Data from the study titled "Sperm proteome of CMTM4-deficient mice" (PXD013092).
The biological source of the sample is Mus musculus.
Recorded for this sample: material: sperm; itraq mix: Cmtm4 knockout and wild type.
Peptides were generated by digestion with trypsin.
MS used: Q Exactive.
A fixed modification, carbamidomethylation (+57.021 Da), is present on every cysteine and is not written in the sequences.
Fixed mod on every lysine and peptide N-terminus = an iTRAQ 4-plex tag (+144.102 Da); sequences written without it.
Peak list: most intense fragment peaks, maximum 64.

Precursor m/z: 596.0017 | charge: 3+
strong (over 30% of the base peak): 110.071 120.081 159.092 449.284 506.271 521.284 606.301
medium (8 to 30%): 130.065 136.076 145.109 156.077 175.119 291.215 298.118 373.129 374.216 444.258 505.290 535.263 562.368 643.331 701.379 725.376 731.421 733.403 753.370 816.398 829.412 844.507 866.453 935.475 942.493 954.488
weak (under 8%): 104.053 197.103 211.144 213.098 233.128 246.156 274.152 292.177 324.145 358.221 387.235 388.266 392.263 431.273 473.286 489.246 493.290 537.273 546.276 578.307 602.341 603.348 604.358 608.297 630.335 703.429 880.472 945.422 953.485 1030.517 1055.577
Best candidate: TQFPLILWHPYAR, 0.99
Modified residues: only the fixed ones
Explained intensity: 51%
Bond coverage: 9 of 12
From protein: Protein Niban 2 (Niban2, Q8R1F1)
Protein positions: 156-168
Termini: one end was not made by the enzyme
Interpreted peaks: 110.07 [imm. H] | 120.08 [imm. F] | 136.08 [imm. Y] | 145.11 [whole tag] | 159.09 [imm. W] | 175.12 [y(1)] | 211.14 [internal PL] | 246.16 [b(1)] | 324.15 [internal WH] | 374.22 [b(2)] | 489.25 [y(4)-17] | 493.29 [a(3)] | 506.27 [y(4)] | 521.28 [b(3)] | 643.33 [y(5)] | 703.43 [a(5)] | 731.42 [b(5)] | 829.41 [y(6)] | 844.51 [b(6)] | 942.49 [y(7)] | 1055.58 [y(8)]